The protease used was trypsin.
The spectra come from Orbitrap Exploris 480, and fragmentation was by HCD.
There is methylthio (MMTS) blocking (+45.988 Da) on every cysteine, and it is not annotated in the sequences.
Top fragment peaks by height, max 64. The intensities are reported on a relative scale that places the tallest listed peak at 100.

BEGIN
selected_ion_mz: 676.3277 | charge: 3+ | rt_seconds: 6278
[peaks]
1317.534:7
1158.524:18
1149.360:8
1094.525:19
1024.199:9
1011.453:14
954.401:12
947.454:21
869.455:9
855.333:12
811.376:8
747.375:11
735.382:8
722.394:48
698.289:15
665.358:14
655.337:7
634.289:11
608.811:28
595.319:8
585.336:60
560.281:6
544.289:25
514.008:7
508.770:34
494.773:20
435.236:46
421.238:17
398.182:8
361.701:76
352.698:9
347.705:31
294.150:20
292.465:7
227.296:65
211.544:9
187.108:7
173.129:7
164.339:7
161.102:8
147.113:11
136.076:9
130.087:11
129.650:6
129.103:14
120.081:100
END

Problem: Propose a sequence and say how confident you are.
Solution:
1) RSLLDHFFAELGTMDM[Oxidation]K | fairly high, 95%

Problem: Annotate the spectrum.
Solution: 147.113 is y1 | 294.150 is y2 | 698.289 is y6 | 811.376 is y7 | 1011.453 is y9 | 1158.524 is y10 | 585.336 is b5 | 722.394 is b6 | 361.701 is b6++ | 869.455 is b7 | 435.236 is b7++ | 508.770 is b8++ | 544.289 is b9++ | 608.811 is b10++ | 665.358 is b11++ | 129.103 is y1-H2O | 130.087 is y1-NH3 | 634.289 is y6-CH4SO | 747.375 is y7-CH4SO | 947.454 is y9-CH4SO | 1094.525 is y10-CH4SO | 352.698 is b6-H2O++ | 735.382 is b13-H2O++ | 120.081 is F immonium

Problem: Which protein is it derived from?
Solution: Phragmoplastin DRP1A (DRP1A, P42697), residues 554 to 570; number of other genes with the same peptide: 1.

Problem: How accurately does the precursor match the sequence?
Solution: The calculated m/z is 676.3290, so the error is -1.9 ppm.

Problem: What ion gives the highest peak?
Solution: For m/z 120.081, the assignment is F immonium: the immonium ion of phenylalanine.